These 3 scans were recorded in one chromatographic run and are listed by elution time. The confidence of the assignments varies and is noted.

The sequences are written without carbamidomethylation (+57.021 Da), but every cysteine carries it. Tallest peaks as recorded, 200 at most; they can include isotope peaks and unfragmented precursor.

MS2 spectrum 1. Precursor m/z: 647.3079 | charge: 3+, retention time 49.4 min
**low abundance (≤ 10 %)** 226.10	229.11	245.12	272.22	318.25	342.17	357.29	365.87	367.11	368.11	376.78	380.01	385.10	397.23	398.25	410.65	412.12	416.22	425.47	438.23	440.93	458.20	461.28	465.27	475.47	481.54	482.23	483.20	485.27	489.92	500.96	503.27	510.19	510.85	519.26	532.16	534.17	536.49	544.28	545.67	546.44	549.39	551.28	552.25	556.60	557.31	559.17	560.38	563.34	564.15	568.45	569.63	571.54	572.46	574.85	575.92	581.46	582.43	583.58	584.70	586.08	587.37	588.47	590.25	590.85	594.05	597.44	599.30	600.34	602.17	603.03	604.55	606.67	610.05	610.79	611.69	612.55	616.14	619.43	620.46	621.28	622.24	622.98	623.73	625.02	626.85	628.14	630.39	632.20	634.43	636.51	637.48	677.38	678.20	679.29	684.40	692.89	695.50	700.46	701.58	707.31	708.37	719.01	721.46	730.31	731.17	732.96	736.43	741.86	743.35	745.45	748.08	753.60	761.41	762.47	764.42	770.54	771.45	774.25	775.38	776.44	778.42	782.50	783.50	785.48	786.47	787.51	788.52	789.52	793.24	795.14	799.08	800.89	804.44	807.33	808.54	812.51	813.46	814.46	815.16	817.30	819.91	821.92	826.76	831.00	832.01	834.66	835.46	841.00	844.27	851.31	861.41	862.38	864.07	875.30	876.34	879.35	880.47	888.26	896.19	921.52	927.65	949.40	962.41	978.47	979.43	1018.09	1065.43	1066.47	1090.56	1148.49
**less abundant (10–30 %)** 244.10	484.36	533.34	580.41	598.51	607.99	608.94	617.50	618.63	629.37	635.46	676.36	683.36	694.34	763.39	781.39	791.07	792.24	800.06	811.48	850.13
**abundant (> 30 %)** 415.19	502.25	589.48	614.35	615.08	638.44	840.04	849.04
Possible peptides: no reliable match

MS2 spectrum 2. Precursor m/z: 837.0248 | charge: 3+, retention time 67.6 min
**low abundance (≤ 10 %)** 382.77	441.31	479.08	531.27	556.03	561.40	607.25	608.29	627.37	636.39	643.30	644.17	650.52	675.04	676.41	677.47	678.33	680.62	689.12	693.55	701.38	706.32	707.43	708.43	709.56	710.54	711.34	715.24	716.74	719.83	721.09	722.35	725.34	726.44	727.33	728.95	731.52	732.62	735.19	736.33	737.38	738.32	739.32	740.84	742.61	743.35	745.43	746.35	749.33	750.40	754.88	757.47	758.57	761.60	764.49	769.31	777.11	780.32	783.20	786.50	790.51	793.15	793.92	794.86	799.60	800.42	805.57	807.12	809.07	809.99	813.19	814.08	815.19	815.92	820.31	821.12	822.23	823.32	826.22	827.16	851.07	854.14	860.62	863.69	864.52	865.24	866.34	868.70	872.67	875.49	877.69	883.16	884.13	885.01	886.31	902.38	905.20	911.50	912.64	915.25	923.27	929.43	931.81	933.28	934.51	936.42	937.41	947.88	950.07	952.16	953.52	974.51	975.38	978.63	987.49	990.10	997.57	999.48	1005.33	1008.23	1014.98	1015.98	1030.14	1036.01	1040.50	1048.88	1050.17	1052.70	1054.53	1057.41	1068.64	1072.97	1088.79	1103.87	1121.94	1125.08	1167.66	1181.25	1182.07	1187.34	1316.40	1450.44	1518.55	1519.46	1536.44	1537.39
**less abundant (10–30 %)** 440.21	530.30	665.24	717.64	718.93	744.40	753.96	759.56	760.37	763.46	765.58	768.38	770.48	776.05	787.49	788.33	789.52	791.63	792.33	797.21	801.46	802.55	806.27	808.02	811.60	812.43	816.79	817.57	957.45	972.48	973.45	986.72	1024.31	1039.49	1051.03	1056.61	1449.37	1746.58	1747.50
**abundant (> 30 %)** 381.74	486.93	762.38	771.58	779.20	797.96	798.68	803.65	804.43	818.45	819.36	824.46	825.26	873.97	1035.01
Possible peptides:
  HDYVEDS[Phospho]S[Phospho]EGGLSPLPPQPPAR selected as M+1 (confidence 40%)
  HDYVEDS[Phospho]SEGGLS[Phospho]PLPPQPPAR selected as M+1 (confidence 15%)
  HDYVEDSS[Phospho]EGGLS[Phospho]PLPPQPPAR selected as M+1 (confidence 15%)
  HDY[Phospho]VEDSS[Phospho]EGGLSPLPPQPPAR selected as M+1 (confidence 10%)
The peaks do not settle the modification site.
Peak labels for the leading candidate: 804.43 parent-H3PO4+++ | 381.74 y7++ | 825.26 b15-H3PO4++ | 762.38 y7+ | 873.97 b15++ | 1035.01 b18++ | 486.93 y9++ | 768.38 b14-H3PO4++ | 763.46 y7+ iso1 | 530.30 y10++ | 972.48 y9+ | 1746.58 b15+ | 440.21 y4+ | 817.57 b14++ | 665.24 y6+ | 744.40 y7-H2O+ | 792.33 y15++ | 1449.37 b12+ | 973.45 y9+ iso1 | 1747.50 b15+ iso1 | 884.13 y17-H3PO4++ | 1181.25 b10-H3PO4+ | 1182.07 b10-H3PO4+ iso1 | 1536.44 b13+ | 1537.39 b13+ iso1 | 1450.44 b12+ iso1 | 676.41 b12-H3PO4++ | 441.31 y4+ iso1

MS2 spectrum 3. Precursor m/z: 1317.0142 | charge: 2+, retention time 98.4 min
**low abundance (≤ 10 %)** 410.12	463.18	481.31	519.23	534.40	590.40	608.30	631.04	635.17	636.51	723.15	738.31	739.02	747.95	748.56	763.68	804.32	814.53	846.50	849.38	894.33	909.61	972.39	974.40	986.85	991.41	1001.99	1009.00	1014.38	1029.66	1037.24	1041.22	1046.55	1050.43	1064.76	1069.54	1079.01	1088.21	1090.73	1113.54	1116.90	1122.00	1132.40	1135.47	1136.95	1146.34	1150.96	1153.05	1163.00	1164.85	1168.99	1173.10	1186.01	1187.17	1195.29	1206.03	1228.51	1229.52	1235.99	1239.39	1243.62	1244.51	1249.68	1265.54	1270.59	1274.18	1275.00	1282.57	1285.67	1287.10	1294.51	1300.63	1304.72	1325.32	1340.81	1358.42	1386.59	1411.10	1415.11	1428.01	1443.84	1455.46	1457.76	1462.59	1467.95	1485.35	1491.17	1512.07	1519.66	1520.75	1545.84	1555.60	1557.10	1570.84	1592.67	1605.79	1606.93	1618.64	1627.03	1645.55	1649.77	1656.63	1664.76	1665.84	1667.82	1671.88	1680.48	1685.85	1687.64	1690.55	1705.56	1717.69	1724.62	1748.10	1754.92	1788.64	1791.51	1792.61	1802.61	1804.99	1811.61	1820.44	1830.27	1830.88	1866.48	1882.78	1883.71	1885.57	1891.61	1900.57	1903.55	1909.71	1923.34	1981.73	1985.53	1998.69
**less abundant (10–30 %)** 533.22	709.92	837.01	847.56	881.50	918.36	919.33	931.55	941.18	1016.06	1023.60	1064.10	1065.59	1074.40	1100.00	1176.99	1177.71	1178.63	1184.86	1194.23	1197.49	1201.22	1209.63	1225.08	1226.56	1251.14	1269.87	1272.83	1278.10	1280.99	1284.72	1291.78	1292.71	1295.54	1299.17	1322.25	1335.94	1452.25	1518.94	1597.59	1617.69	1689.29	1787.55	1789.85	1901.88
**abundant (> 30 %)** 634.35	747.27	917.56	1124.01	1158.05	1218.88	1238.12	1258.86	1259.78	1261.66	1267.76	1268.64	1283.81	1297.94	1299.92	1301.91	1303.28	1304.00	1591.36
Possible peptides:
  YVEDTDGS[Phospho]S[Phospho]PEDLM[Oxidation]AVLTGAEEK selected as M+1 (confidence 70%)
  YVEDT[Phospho]DGS[Phospho]SPEDLM[Oxidation]AVLTGAEEK selected as M+1 (confidence 15%)
  YVEDT[Phospho]DGSS[Phospho]PEDLM[Oxidation]AVLTGAEEK selected as M+1 (confidence 10%)
The peaks do not settle the modification site.
Peak labels for the leading candidate: 1267.76 parent-H3PO4++ | 747.27 y7+ | 917.56 y9+ | 634.35 y6+ | 1177.71 y11+ | 1292.71 y12+ | 533.22 y5+ | 1178.63 y11+ iso1 | 1617.69 b14-H3PO4+ | 918.36 y9+ iso1 | 1455.46 b12+ | 1998.69 b17+ | 846.50 y8+ | 1909.71 y17+ | 635.17 y6+ iso1 | 1046.55 y10-H2O+ | 1754.92 y16-H3PO4+ | 1667.82 y15-H2O+ | 1113.54 b10-H3PO4+ | 534.40 y5+ iso1 | 1618.64 b14-H3PO4+ iso1 | 1685.85 y15+ | 849.38 b8-H3PO4+ | 608.30 b5+ | 1687.64 a14+

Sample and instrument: Sample from Mus musculus. Sample conditions: material: hippocampus; time: 9 months of age; extract: TiO2-enriched phosphopeptides. Protease for the digest: trypsin. How were the spectra acquired? On LTQ Orbitrap Elite, using CID. Low-resolution MS/MS; allow 0.5 m/z on fragment masses.